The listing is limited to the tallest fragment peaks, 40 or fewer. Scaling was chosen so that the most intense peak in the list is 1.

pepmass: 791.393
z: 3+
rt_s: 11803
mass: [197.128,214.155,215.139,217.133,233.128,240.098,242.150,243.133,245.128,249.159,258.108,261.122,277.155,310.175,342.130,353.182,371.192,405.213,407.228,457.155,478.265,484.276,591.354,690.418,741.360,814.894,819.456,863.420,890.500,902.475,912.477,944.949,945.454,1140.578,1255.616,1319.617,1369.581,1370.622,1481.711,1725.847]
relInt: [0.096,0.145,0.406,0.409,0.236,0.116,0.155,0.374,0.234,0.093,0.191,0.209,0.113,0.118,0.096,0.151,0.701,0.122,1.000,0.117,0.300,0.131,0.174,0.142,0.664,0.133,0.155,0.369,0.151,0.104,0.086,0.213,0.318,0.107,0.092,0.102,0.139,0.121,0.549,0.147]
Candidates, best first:
  IEQLYPFPEDDLAEVLAPYK, carrying a sodium ion in place of a proton (+21.982 Da) at an undetermined site 90%
From protein: 2-oxoglutarate dehydrogenase E1 component (sucA, Q9I3D3)
Protein positions: 853-872
Precursor neutral mass: 2371.157 Da
Peak identities: y_3 = 407.228, b_3 = 371.192, y_13^2 = 741.360, y_13 = 1481.711, internal PF-CO = 217.133, a_2 = 215.139, b_2 = 243.133, y_15^2 = 863.420, y_16^2 isotope = 945.454, y_4 = 478.265, internal YP-CO = 233.128, internal PF = 245.128, y_16^2 = 944.949, internal YP = 261.122, internal EQ = 258.108, y_5 = 591.354, internal QL = 242.150, y_7 = 819.456, b_3-H2O = 353.182, y_8 = 890.500, y_15 = 1725.847, internal QL-CO = 214.155, y_6 = 690.418, b_11 = 1369.581, y_14^2 = 814.894, b_4 = 484.276, internal QLY = 405.213, y_2 = 310.175, internal EQ-H2O = 240.098, internal LY = 277.155, internal PED = 342.130, internal LY-CO = 249.159, y_11 = 1255.616

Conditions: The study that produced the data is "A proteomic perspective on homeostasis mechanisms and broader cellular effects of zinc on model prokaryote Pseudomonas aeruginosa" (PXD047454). Sample source (organism): Pseudomonas aeruginosa PAO1. Recorded for this sample: material: cells; medium: M9 minimal medium; time: 16 h (mid-log phase). Protease: trypsin. Source instrument: Q Exactive.